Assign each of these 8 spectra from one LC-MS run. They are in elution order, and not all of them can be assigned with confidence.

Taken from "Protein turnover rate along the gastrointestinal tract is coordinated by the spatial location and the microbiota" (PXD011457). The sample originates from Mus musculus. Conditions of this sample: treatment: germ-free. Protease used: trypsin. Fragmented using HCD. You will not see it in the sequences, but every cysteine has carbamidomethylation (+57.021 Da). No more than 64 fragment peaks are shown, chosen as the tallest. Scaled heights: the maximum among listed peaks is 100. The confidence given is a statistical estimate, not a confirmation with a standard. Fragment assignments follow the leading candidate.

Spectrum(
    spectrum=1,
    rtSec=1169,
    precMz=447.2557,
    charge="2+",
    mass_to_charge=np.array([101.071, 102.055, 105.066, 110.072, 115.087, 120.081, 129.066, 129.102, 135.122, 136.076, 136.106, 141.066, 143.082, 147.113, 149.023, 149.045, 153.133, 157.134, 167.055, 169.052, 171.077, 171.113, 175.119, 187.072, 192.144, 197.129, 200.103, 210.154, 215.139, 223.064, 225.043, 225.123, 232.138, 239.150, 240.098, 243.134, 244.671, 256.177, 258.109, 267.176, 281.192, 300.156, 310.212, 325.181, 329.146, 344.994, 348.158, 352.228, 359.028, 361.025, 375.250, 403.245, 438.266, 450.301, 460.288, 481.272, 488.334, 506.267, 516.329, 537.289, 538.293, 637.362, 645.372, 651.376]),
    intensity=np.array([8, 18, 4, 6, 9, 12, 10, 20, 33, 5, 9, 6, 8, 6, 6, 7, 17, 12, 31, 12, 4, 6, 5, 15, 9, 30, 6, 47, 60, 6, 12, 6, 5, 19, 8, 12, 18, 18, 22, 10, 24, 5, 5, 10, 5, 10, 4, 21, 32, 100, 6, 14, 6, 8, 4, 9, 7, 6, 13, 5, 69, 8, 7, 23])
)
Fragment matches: [(102.055, "a1"), (135.122, "y1-H2O"), (136.106, "y1-NH3"), (153.133, "y1"), (192.144, "y2-H2O"), (200.103, "AAG internal"), (210.154, "y2"), (215.139, "a2"), (225.123, "b2-H2O"), (240.098, "GEA-H2O internal"), (243.134, "b2"), (258.109, "GEA internal"), (281.192, "y3"), (300.156, "IGE internal"), (329.146, "GEAA internal"), (352.228, "y4"), (481.272, "y5"), (538.293, "y6"), (651.376, "y7")]
Peptide: ELIGEAAGK(+6.02), almost certain
PTMs: a heavy SILAC label on K9 | Residues the ladder does not order: E1-L2

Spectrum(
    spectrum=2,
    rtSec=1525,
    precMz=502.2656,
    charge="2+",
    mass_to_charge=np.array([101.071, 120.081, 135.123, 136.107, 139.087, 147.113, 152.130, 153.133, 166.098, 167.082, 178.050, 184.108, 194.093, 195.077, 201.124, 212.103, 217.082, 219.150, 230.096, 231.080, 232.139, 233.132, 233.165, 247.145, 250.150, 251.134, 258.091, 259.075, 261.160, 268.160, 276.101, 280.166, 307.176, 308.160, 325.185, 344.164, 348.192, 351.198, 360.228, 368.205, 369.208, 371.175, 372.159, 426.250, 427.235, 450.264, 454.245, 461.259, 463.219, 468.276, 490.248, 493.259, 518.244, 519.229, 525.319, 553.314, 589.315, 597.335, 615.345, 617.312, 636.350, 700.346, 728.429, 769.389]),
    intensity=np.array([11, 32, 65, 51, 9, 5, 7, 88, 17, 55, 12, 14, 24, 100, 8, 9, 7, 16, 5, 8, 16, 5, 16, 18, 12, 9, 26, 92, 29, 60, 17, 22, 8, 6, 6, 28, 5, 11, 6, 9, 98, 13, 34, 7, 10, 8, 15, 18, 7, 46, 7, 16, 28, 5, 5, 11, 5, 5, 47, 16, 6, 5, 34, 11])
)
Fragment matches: [(101.071, "a1"), (120.081, "imm. F"), (135.123, "y1-H2O"), (136.107, "y1-NH3"), (153.133, "y1"), (201.124, "VT internal"), (212.103, "b2-CH4SO"), (217.082, "TD internal"), (219.150, "FV-CO internal"), (233.165, "IF-CO internal"), (247.145, "FV internal"), (250.150, "y2-H2O"), (251.134, "y2-NH3"), (258.091, "b2-H2O"), (259.075, "b2-NH3"), (261.160, "IF internal"), (268.160, "y2"), (276.101, "b2"), (325.185, "b3-CH4SO"), (348.192, "FVT internal"), (351.198, "y3-H2O"), (360.228, "IFV internal"), (369.208, "y3"), (371.175, "b3-H2O"), (372.159, "b3-NH3"), (450.264, "y4-H2O"), (463.219, "FVTD internal"), (468.276, "y4"), (493.259, "p-H2O^2+"), (518.244, "b4-H2O"), (519.229, "b4-NH3"), (597.335, "y5-H2O"), (615.345, "y5"), (617.312, "b5-H2O"), (728.429, "y6")]
Peptide: QM(+15.99)IFVTDK(+6.02), almost certain
PTMs: oxidation on M2 and a heavy SILAC label on K8 | Residues the ladder does not order: Q1-M2

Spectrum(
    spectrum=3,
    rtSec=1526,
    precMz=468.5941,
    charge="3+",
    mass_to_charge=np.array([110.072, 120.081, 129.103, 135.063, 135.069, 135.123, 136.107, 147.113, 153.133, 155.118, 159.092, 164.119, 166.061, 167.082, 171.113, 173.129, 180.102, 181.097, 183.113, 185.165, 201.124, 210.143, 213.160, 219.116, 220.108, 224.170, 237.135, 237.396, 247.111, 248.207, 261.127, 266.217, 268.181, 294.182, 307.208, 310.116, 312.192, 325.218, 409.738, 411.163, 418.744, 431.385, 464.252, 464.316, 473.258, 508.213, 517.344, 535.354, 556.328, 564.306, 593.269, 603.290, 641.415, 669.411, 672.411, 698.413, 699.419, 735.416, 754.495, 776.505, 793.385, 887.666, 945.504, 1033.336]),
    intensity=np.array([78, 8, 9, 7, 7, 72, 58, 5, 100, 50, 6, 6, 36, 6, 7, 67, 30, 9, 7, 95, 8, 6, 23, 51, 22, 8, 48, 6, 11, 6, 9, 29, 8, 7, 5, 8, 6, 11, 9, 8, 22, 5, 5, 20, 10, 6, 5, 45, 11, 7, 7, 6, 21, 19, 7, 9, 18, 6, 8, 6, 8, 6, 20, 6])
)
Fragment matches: [(110.072, "imm. H"), (135.123, "y1-H2O"), (136.107, "y1-NH3"), (153.133, "y1"), (185.165, "a2"), (213.160, "b2"), (224.170, "y2"), (268.181, "y5^2+"), (294.182, "PIT-H2O internal"), (307.208, "y3-H2O"), (310.116, "GDH internal"), (312.192, "PIT internal"), (325.218, "y3"), (411.163, "TGDH internal"), (464.252, "y9-H2O^2+"), (473.258, "y9^2+"), (517.344, "y5-H2O"), (535.354, "y5"), (672.411, "y6"), (945.504, "y9")]
Peptide: VIM(+15.99)VTGDHPITAK(+6.02), almost certain
PTMs: oxidation on M3 and a heavy SILAC label on K13 | Residues the ladder does not order: V1-I2, M3-V4, T5-D7, P9-I10

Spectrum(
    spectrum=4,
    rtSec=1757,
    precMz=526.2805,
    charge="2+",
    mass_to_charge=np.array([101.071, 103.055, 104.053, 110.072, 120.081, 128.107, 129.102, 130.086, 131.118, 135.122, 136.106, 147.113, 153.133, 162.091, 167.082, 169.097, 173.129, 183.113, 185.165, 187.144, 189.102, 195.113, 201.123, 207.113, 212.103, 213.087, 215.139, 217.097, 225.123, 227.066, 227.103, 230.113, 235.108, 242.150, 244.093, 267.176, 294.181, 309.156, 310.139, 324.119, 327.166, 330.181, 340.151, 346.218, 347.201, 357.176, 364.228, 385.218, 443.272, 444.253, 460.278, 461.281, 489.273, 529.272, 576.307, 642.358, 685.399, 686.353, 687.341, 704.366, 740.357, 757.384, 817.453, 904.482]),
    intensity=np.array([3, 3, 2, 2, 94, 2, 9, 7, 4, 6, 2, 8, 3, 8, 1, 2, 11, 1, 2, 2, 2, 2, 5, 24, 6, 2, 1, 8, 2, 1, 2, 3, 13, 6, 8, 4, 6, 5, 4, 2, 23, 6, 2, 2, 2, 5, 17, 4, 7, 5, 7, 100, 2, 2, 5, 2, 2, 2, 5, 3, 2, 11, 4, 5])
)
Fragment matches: [(101.071, "imm. Q"), (120.081, "imm. F"), (135.122, "y1-H2O"), (136.106, "y1-NH3"), (153.133, "y1"), (173.129, "SL-CO internal"), (183.113, "SL-H2O internal"), (195.113, "PP internal"), (201.123, "SL internal"), (207.113, "a2"), (212.103, "PN internal"), (213.087, "DP internal"), (217.097, "b2-H2O"), (235.108, "b2"), (242.150, "LQ internal"), (244.093, "QD internal"), (267.176, "y2"), (309.156, "PPN internal"), (310.139, "DPP internal"), (330.181, "b3-H2O"), (346.218, "y3-H2O"), (347.201, "y3-NH3"), (357.176, "LQD internal"), (364.228, "y3"), (443.272, "y4-H2O"), (444.253, "y4-NH3"), (461.281, "y4"), (576.307, "y5"), (686.353, "y6-H2O"), (687.341, "y6-NH3"), (704.366, "y6"), (817.453, "y7"), (904.482, "y8")]
Peptide: FSLQDPPNK(+6.02), almost certain
PTMs: a heavy SILAC label on K9 | Residues the ladder does not order: none

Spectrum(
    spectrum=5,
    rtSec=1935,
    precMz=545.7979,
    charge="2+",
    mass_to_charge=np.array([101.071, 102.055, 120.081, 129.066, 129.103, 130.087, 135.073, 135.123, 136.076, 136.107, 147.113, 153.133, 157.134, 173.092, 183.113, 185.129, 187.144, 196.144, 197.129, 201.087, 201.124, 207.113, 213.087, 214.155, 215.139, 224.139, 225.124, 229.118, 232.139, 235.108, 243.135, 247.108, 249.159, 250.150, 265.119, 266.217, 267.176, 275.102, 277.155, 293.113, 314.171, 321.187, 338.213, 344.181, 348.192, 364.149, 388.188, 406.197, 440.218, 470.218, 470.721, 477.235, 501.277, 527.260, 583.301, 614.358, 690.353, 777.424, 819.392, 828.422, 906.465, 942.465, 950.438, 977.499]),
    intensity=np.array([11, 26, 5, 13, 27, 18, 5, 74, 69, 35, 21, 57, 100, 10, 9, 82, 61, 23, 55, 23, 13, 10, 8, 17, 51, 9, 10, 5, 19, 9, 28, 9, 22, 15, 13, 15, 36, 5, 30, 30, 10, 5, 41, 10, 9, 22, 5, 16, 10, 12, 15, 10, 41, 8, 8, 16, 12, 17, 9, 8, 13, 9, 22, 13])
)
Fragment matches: [(102.055, "imm. E"), (135.123, "y1-H2O"), (136.076, "imm. Y"), (136.107, "y1-NH3"), (153.133, "y1"), (157.134, "a2"), (185.129, "b2"), (250.150, "y2-NH3"), (267.176, "y2"), (314.171, "b3"), (321.187, "y3-NH3"), (338.213, "y3"), (348.192, "LYA internal"), (364.149, "AEY internal"), (388.188, "EYL-H2O internal"), (406.197, "EYL internal"), (440.218, "YLY internal"), (477.235, "b4"), (501.277, "y4"), (614.358, "y5"), (777.424, "y6"), (906.465, "y7"), (977.499, "y8")]
Peptide: LAEYLYANK(+6.02), almost certain
PTMs: a heavy SILAC label on K9 | Residues the ladder does not order: none

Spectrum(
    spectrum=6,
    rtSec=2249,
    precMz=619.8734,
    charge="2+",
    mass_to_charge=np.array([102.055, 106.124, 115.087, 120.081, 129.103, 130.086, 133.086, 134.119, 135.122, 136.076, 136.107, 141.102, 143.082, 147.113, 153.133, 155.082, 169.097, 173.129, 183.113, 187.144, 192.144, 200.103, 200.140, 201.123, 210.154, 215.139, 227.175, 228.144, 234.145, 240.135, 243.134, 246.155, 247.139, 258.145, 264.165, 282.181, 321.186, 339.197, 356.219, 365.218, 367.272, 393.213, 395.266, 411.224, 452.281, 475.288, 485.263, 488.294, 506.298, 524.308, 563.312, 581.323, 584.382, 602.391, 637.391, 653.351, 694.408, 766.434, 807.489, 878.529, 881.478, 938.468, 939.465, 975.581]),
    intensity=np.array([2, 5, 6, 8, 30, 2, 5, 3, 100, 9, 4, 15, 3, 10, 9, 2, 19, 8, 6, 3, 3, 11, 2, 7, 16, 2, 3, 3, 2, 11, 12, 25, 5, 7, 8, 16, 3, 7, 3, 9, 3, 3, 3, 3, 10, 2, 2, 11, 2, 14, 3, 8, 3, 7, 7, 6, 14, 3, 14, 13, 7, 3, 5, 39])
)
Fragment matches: [(102.055, "imm. E"), (135.122, "y1-H2O"), (136.107, "y1-NH3"), (153.133, "y1"), (192.144, "y2-H2O"), (210.154, "y2"), (246.155, "b2-H2O"), (247.139, "b2-NH3"), (264.165, "b2"), (282.181, "PAL internal"), (321.186, "y3-H2O"), (339.197, "y3"), (356.219, "LLE internal"), (395.266, "PALL internal"), (411.224, "EPAL internal"), (452.281, "y4"), (485.263, "LELE internal"), (488.294, "y9^2+"), (506.298, "b9-H2O^2+"), (524.308, "PALLE internal"), (563.312, "y5-H2O"), (581.323, "y5"), (637.391, "PALLEL internal"), (694.408, "y6"), (807.489, "y7"), (878.529, "y8"), (975.581, "y9")]
Peptide: K(+6.02)EPALLELEGK(+6.02), almost certain
PTMs: a heavy SILAC label on K1 and a heavy SILAC label on K11 | Residues the ladder does not order: K1-E2

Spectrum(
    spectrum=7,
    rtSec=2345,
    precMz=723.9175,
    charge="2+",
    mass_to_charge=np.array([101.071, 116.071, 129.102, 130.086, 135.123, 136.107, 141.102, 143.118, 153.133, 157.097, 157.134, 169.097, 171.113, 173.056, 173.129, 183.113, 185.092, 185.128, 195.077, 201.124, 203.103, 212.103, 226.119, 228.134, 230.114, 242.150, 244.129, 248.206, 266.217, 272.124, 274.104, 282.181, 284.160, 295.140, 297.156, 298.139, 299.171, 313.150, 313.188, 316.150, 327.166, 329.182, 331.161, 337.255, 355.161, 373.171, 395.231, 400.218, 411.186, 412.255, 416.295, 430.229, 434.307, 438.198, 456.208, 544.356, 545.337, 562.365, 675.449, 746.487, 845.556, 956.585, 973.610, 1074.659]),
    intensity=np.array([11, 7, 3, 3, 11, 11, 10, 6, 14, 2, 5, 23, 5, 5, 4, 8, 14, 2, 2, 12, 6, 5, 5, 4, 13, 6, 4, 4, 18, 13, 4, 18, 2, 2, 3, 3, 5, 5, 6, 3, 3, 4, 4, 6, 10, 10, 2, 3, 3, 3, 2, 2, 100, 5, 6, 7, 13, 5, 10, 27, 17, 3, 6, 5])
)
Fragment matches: [(101.071, "imm. Q"), (135.123, "y1-H2O"), (136.107, "y1-NH3"), (141.102, "PA-CO internal"), (143.118, "VA-CO internal"), (153.133, "y1"), (157.134, "AL-CO internal"), (169.097, "PA internal"), (171.113, "VA internal"), (173.056, "b2"), (173.129, "VT-CO internal"), (183.113, "VT-H2O internal"), (185.092, "TT-H2O internal"), (185.128, "AL internal"), (201.124, "VT internal"), (203.103, "TT internal"), (212.103, "TQ-H2O internal"), (226.119, "QP internal"), (228.134, "QV internal"), (230.114, "TQ internal"), (242.150, "LQ internal"), (244.129, "a3"), (248.206, "y2-H2O"), (266.217, "y2"), (272.124, "b3"), (282.181, "PAL internal"), (297.156, "QPA internal"), (298.139, "DVT-H2O internal"), (299.171, "QVA internal"), (313.150, "TTQ-H2O internal"), (313.188, "ALQ internal"), (316.150, "DVT internal"), (329.182, "TQV internal"), (331.161, "TTQ internal"), (337.255, "y3"), (355.161, "b4-H2O"), (373.171, "b4"), (400.218, "TQVA internal"), (412.255, "QVAL internal"), (416.295, "y4-H2O"), (430.229, "VTTQ internal"), (434.307, "y4"), (456.208, "b5-H2O"), (545.337, "y5-NH3"), (562.365, "y5"), (675.449, "y6"), (746.487, "y7"), (845.556, "y8"), (956.585, "y9-NH3"), (973.610, "y9"), (1074.659, "y10")]
Peptide: GDVTTQVALQPALK(+6.02), almost certain
PTMs: a heavy SILAC label on K14 | Residues the ladder does not order: G1-D2

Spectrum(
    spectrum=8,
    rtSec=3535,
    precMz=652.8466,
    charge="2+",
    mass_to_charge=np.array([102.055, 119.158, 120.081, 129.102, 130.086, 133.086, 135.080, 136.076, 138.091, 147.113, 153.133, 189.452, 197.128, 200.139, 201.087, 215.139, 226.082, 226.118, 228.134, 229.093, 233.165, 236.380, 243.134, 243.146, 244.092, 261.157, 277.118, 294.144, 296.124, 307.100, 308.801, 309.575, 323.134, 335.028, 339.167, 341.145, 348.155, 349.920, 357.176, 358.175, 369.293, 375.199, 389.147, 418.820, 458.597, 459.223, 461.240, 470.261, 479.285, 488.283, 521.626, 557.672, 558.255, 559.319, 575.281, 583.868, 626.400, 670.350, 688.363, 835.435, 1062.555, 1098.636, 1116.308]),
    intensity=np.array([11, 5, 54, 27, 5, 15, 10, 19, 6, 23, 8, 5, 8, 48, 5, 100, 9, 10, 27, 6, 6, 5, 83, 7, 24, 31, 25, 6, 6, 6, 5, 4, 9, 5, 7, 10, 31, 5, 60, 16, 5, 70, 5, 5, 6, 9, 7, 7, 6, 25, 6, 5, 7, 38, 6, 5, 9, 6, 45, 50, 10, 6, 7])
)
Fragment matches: [(102.055, "a1"), (136.076, "imm. Y"), (153.133, "y1"), (215.139, "a2"), (243.134, "b2"), (339.167, "b3-H2O"), (357.176, "b3"), (461.240, "LM(+15.99)LS internal"), (470.261, "b4"), (488.283, "y4"), (835.435, "y7"), (1062.555, "y9")]
Peptide: EINLM(+15.99)LSTYAK(+6.02), about even or QVIEDFIAQNK, less likely